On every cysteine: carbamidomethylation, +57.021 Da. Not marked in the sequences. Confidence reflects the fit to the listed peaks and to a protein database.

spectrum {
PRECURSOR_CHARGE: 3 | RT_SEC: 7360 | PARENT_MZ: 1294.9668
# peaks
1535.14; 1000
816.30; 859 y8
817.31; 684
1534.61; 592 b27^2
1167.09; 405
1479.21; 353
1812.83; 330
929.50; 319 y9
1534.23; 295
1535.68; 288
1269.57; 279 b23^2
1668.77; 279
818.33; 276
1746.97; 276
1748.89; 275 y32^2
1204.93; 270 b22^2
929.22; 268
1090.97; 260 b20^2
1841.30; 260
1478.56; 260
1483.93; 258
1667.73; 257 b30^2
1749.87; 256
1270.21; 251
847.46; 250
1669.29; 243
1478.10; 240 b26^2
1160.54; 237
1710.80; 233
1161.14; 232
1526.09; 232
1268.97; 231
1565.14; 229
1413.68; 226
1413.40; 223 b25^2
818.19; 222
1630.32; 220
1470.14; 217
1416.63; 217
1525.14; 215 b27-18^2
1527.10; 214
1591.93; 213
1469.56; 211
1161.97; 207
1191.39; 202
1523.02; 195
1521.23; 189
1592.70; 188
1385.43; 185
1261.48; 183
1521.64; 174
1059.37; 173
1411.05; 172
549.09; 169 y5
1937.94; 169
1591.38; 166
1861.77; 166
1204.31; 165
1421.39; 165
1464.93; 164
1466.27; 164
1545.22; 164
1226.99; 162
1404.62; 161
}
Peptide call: ILCPGGEGFRPN[Deamidated]PITVILEDIDECQELPGLCQGGK
ID confidence: very weak, 30%
Not ruled out: ILCPGGEGFRPNPITVILEDIDECQ[Deamidated]ELPGLCQGGK, very weak, 15%; another sequence or form, weak, 55%
Precursor neutral mass: 3881.879 Da

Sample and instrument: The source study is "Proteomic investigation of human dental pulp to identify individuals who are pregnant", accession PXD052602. Source organism: Homo sapiens. Conditions of this sample: material: dental pulp. Digestion of the proteins employed trypsin. The instrument in this experiment was LTQ Orbitrap Elite; ions were fragmented by CID. Fragments were measured at unit resolution, so match them within 0.5 m/z.